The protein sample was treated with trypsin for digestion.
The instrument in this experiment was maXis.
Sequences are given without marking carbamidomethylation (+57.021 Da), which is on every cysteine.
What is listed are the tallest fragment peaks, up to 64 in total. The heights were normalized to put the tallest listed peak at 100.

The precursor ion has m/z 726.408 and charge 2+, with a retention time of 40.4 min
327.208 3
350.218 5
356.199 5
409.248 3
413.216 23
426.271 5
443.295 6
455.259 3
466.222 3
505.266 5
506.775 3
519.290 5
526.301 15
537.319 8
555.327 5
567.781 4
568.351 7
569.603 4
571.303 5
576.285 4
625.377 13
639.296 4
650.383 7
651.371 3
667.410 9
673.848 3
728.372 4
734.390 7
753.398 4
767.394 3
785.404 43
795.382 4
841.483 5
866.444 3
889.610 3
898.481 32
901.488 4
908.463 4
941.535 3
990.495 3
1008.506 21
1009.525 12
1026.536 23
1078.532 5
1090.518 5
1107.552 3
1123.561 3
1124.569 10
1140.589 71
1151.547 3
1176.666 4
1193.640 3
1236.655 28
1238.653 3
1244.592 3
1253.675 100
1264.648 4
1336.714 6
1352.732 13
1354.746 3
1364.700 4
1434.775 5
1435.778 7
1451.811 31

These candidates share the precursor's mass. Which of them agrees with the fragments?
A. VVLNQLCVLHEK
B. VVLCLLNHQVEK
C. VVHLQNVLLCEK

Final answer: A, VVLNQLCVLHEK.

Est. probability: 99%
What each peak is: internal VLH (350.218), b4-NH3 (409.248), y3 (413.216), b4 (426.271), y8-NH3^2 (505.266), y4 (526.301), y5 (625.377), b6-NH3 (650.383), b6 (667.410), y6-H2O (767.394), y6 (785.404), y7 (898.481), y8-NH3 (1009.525), y8 (1026.536), y9-NH3 (1123.561), y9 (1140.589), b10 (1176.666), y10-NH3 (1236.655), y10 (1253.675), y11 (1352.732), prec (1451.811)